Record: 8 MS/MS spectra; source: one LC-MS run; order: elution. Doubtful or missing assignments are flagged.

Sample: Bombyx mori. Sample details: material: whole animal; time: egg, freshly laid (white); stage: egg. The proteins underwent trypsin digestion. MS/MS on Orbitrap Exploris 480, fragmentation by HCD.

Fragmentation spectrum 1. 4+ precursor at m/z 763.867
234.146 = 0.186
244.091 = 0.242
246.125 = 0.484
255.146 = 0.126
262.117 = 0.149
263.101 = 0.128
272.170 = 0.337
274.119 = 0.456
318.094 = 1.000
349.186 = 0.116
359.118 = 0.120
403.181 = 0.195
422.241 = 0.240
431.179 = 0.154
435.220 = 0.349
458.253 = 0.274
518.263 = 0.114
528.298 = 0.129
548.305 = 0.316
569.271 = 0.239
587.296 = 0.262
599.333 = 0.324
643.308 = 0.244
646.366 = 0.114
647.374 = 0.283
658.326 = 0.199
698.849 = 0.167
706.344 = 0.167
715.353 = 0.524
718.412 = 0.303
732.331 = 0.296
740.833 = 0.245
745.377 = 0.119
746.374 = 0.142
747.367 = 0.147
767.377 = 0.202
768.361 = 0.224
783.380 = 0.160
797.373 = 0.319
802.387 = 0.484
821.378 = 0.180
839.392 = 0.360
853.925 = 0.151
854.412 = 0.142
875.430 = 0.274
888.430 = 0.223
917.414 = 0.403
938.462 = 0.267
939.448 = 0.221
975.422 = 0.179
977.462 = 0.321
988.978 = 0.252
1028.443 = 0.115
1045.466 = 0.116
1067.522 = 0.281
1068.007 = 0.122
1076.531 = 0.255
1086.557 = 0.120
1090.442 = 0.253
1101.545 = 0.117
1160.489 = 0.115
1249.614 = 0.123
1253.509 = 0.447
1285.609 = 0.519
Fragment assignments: 234.146 y2 +SK, 435.220 y4 +SN, 548.305 y5 +I, 647.374 y6 +V, 718.412 y7 +A, 1086.557 y10 +SSH[Carbamidomethyl], 1249.614 y11 +Y, 698.849 y12^2 +F, 767.377 y13^2 +H, 939.448 y16^2 +ENT, 988.978 y17^2 +V, 318.094 b3 +SDD, 431.179 b4 +I, 706.344 b6 +KF, 821.378 b7 +D, 977.462 b9 +VG, 1076.531 b10 +V, 403.181 a4
Match: SDDIKFDVGVVENTHFYSSH[Carbamidomethyl]AVISNSK (about even)

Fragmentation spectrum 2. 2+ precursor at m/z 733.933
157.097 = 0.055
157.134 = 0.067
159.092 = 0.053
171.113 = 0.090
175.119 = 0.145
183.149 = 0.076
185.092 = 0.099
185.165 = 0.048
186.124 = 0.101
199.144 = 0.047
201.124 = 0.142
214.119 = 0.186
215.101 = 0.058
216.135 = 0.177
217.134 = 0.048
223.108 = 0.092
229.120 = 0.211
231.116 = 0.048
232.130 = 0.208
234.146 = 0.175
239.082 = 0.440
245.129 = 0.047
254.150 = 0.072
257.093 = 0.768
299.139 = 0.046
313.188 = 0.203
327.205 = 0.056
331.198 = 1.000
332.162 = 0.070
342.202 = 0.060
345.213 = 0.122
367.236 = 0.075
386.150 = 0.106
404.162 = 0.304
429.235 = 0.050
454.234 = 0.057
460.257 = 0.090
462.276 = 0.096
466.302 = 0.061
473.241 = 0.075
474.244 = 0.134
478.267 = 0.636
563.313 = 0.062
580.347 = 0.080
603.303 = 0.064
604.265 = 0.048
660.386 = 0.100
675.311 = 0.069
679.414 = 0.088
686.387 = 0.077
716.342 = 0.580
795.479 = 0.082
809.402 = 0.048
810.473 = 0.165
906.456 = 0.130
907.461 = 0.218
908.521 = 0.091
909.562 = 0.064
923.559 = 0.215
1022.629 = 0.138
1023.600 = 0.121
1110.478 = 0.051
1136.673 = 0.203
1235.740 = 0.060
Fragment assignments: 232.130 y2 +VN, 331.198 y3 +V, 229.120 b2 +ID, 342.202 b3 +L, 429.235 b4 +S, 810.473 b8, 923.559 b9 +I, 462.276 b9^2, 1022.629 b10 +V, 1136.673 b11 +N, 1235.740 b12 +V, 214.119 y2-H2O, 215.101 y2-NH3, 313.188 y3-H2O, 201.124 a2, 254.150 int(PGV), 327.205 int(IVN), 367.236 int(PGVI), 466.302 int(PGVIV), 580.347 int(PGVIVN)
Match: IDLSKPGVIVNVVN (almost certain)
Cleavages seen: 8 of 13 | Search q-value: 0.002 | Specificity: one end was not made by the enzyme | Stretches of unproven order: I1-D2, K5-V8, V13-N14

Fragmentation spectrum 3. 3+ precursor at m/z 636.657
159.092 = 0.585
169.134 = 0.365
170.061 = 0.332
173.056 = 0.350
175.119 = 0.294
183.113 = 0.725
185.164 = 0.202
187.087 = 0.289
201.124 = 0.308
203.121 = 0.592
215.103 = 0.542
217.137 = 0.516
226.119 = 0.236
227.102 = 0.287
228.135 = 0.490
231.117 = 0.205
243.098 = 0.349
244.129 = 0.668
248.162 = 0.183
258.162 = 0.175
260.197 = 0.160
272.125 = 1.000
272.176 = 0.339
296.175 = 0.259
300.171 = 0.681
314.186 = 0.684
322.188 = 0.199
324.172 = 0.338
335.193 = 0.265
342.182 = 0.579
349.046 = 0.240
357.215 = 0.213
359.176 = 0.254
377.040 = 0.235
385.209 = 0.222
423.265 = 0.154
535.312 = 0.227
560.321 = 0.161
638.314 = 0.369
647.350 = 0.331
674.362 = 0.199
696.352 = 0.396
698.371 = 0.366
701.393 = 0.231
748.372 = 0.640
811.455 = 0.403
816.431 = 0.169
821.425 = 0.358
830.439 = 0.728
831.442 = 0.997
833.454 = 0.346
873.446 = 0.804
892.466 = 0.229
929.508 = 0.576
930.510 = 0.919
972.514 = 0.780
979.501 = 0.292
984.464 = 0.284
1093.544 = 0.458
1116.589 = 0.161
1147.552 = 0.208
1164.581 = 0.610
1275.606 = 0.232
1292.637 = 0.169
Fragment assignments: 260.197 y2 +LK, 423.265 y3 +Y, 560.321 y4 +H, 674.362 y5 +N, 821.425 y6 +F, 892.466 y7 +A, 979.501 y8 +S, 1093.544 y9 +N, 1164.581 y10 +A, 1292.637 y11 +Q, 696.352 y12^2 +V, 173.056 b2 +N[Deamidated]G, 272.125 b3 +V, 385.209 b4 +L, 1147.552 y10-NH3, 1275.606 y11-NH3, 638.314 y11-NH3^2, 244.129 a3, 357.215 a4, 359.176 int(MVQ)
Match: N[Deamidated]GVLMVQANSAFNHYLK isolated at M+1 (highly likely)
Cleavages seen: 14 of 16 | Stretches of unproven order: N1-G2, L16-K17

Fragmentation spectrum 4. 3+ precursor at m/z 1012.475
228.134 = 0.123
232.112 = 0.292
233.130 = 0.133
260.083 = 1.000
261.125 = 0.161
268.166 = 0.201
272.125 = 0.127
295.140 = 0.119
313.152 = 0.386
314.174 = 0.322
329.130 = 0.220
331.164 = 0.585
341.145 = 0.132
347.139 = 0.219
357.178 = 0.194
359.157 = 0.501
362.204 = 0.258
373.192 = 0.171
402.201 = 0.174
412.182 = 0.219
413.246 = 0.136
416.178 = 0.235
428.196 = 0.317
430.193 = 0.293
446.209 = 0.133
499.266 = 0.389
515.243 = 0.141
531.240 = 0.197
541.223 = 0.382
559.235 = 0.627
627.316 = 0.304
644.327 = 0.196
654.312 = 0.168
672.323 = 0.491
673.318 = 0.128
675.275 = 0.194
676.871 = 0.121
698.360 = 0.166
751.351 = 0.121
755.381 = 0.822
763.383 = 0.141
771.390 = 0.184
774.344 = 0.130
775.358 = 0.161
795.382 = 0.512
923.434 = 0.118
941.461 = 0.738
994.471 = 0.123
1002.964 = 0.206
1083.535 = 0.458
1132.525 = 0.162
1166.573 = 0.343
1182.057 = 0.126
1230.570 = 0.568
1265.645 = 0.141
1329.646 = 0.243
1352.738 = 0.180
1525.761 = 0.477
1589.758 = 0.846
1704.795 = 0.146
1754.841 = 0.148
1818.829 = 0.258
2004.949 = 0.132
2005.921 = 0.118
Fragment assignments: 362.204 y3 +NTK, 499.266 y4 +H, 627.316 y5 +Q, 698.360 y6 +A, 755.381 y7 +G, 941.461 y8 +W, 1083.535 y10 +AA, 1230.570 y11 +M[Oxidation], 1329.646 y12 +V, 1589.758 y14 +PY, 795.382 y14^2, 1704.795 y15 +D, 1818.829 y16 +N, 2004.949 y18 +SV, 1002.964 y18^2, 1132.525 y20^2 +C[Carbamidomethyl]V, 1182.057 y21^2 +V, 359.157 b4, 430.193 b5 +A, 559.235 b6 +E, 672.323 b7 +I, 771.390 b8 +V, 1166.573 y11-CH4SO, 1265.645 y12-CH4SO, 1525.761 y14-CH4SO, 763.383 y14-CH4SO^2, 341.145 b4-H2O, 412.182 b5-H2O, 541.223 b6-H2O, 654.312 b7-H2O, 331.164 a4, 402.201 a5, 531.240 a6, 644.327 a7, 228.134 int(GVA), 233.130 int(PY-CO), 261.125 int(PY), 272.125 int(DGV), 314.174 int(AEI), 329.130 int(C[Carbamidomethyl]VS-H2O), 347.139 int(C[Carbamidomethyl]VS), 357.178 int(GVAE), 373.192 int(IVC[Carbamidomethyl]), 416.178 int(SVND), 446.209 int(VC[Carbamidomethyl]VS)
Match: SDGVAEIVC[Carbamidomethyl]VSVNDPYVM[Oxidation]AAWGAQHNTK isolated at M+1 (almost certain)
Cleavages seen: 18 of 27 | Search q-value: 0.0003 | Stretches of unproven order: S1-V4, C9-V10, S11-V12, P15-Y16, N26-K28

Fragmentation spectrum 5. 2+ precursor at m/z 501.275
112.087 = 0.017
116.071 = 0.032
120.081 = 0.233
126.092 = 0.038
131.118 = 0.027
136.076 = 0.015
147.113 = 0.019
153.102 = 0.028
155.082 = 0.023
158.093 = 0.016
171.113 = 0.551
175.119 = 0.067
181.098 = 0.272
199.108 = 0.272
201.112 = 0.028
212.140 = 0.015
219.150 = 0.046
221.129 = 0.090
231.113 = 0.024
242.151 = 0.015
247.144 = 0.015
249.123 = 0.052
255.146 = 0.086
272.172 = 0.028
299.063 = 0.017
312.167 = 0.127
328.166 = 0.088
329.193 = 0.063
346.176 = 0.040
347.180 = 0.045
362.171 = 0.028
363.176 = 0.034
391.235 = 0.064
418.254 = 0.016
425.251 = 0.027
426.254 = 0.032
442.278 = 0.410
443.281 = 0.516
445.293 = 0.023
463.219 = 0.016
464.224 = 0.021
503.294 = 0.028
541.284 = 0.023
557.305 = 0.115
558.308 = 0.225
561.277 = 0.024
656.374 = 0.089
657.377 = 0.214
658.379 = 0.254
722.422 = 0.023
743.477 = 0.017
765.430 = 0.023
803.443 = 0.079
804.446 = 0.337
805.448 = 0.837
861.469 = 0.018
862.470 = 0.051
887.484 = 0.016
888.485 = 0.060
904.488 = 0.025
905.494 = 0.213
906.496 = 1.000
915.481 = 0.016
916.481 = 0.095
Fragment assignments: 175.119 y1 +R, 272.172 y2 +P, 329.193 y3 +G, 442.278 y4 +I, 557.305 y5 +D, 656.374 y6 +V, 803.443 y7 +F, 904.488 y8 +T, 199.108 b2 +PT, 346.176 b3 +F, 158.093 y1-NH3, 255.146 y2-NH3, 312.167 y3-NH3, 425.251 y4-NH3, 181.098 b2-H2O, 328.166 b3-H2O, 171.113 a2, 362.171 int(FVD), 463.219 int(TFVD), 112.087 immonium R-NH3, 120.081 immonium F
Match: PTFVDIGPR (almost certain)
Cleavages seen: 8 of 8 | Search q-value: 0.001 | Specificity: one end was not made by the enzyme | Stretches of unproven order: none

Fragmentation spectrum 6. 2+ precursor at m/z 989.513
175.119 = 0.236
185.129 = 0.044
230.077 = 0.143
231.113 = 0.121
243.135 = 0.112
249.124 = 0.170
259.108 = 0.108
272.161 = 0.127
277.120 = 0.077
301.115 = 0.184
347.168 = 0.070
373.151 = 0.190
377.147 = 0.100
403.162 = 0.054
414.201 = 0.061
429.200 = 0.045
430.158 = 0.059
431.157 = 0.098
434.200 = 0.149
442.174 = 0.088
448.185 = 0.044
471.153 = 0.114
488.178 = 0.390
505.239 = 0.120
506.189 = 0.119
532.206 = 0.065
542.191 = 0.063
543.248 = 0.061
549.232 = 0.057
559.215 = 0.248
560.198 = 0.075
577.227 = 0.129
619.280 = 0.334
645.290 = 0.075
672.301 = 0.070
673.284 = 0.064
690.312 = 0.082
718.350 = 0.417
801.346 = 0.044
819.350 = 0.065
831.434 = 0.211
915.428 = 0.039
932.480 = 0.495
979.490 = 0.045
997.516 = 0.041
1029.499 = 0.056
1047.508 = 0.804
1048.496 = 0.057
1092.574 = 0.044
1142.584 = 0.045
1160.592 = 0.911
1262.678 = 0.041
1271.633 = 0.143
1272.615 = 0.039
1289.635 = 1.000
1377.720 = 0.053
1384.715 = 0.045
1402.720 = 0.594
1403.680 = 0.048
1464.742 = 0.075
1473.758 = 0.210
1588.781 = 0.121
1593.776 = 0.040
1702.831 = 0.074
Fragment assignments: 979.490 y8, 1092.574 y9 +L, 1262.678 y11 +GL, 1377.720 y12 +N[Deamidated], 1464.742 y13 +S, 1593.776 y14 +E, 272.161 b3 +TGI
Match: TGILESN[Deamidated]GLLNNAEQLYK (more likely than not)

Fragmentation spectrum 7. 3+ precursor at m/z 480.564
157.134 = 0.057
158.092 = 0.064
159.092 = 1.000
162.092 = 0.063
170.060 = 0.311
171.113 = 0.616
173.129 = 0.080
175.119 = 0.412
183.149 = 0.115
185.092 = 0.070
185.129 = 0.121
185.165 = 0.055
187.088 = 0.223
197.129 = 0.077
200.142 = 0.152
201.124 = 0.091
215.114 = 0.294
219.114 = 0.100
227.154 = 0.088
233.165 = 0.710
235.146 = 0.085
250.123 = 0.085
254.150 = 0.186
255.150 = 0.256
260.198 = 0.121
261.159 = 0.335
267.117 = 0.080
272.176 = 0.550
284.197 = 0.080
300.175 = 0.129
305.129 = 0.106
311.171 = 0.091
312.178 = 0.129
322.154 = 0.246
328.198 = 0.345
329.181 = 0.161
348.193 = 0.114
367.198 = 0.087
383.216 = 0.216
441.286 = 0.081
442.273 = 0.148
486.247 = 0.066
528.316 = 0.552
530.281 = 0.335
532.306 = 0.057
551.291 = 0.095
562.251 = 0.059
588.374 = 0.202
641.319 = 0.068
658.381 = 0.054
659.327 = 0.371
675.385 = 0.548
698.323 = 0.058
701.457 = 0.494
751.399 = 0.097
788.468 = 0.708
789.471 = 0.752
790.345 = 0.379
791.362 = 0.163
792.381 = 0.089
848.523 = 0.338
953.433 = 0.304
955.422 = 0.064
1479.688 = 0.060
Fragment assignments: 175.119 y1 +R, 312.178 y2 +H, 383.216 y3 +A, 530.281 y4 +F, 659.327 y5 +E, 953.433 y7 +YM, 300.175 b2 +WI, 486.247 b3 +W, 158.092 y1-NH3, 641.319 y5-H2O, 272.176 a2, 159.092 immonium W
Match: WIWYMEFAHR isolated at M+1 (almost certain)
Cleavages seen: 7 of 9 | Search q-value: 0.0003 | Stretches of unproven order: W1-I2, Y4-M5

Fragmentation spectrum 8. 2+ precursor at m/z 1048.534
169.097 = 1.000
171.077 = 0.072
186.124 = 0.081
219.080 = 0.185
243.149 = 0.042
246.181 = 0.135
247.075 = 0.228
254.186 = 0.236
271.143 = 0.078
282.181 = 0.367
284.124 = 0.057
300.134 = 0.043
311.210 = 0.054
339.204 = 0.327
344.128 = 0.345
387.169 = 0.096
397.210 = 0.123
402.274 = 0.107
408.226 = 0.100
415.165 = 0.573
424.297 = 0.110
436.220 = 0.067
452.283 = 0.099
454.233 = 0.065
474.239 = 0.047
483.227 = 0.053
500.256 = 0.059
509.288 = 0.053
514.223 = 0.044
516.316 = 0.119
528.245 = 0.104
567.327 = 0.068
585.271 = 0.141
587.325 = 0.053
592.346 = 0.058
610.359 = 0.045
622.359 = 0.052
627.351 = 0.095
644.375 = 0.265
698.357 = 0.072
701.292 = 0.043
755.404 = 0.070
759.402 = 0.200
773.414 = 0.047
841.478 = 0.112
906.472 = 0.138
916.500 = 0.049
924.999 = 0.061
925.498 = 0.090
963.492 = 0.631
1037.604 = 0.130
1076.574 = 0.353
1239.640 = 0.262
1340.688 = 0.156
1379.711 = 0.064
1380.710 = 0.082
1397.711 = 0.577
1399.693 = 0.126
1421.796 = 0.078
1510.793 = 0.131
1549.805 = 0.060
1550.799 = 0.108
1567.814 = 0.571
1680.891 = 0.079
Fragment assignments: 246.181 y2 +VK, 402.274 y4 +GV, 516.316 y5 +N, 644.375 y6 +Q, 759.402 y7 +D, 906.472 y8 +F, 963.492 y9 +G, 1076.574 y10 +L, 1239.640 y11 +Y, 1340.688 y12 +T, 1397.711 y13 +G, 1510.793 y14 +L, 1567.814 y15 +G, 1680.891 y16 +I, 924.999 y18^2 +PA, 247.075 b2 +DM, 344.128 b3 +P, 415.165 b4 +A, 528.245 b5 +I, 585.271 b6 +G, 698.357 b7 +L, 627.351 y6-NH3, 1379.711 y13-H2O, 1549.805 y15-H2O, 1550.799 y15-NH3, 219.080 a2, 387.169 a4, 500.256 a5, 169.097 int(PA), 271.143 int(NGV), 282.181 int(PAI), 300.134 int(QNG), 339.204 int(PAIG), 925.498 y18^2+i, 1380.710 y13-H2O+i
Match: DMPAIGLGTYLGFDQNGVVK isolated at M+1 (almost certain)
Cleavages seen: 16 of 19 | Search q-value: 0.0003 | Stretches of unproven order: D1-M2, G17-V18, V19-K20